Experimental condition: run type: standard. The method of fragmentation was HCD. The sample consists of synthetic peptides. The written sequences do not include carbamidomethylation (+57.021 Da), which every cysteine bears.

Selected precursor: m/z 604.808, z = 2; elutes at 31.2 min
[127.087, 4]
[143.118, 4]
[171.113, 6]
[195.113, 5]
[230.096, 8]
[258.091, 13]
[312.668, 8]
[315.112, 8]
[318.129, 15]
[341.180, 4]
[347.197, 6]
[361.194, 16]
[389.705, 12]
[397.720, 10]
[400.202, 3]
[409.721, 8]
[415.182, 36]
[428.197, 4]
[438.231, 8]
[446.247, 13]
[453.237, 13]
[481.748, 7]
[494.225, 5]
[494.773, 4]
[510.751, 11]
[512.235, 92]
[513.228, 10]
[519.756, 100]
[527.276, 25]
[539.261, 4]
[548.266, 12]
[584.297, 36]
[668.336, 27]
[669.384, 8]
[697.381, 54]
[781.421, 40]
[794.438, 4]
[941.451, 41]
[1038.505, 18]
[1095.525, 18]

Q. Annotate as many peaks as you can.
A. a2 (143.12) | b2 (171.11) | int. PP (195.11) | int. PC-CO (230.10) | int. PC (258.09) | int. GPC (315.11) | y3 (318.13) | b7++ (397.72) | a4 (400.20) | y4 (415.18) | b4 (428.20) | b8++ (446.25) | y5-H2O (494.23) | b9++ (494.77) | y9-H2O++ (510.75) | y5 (512.24) | y9++ (519.76) | int. PCLR (527.28) | y10-H2O++ (539.26) | y10++ (548.27) | y6 (668.34) | a6 (669.38) | b6 (697.38) | y7 (781.42) | b7 (794.44) | y8 (941.45) | y9 (1038.51) | y10 (1095.53)

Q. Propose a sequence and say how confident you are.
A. LGPCLRPPPSD (almost certain)

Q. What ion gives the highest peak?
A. The ion at m/z 519.756 is y9++, corresponding to the last 9 residues (PCLRPPPSD), charge 2+.

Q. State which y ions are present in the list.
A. y3, y4, y5, y6, y7, y8, y9 and y10.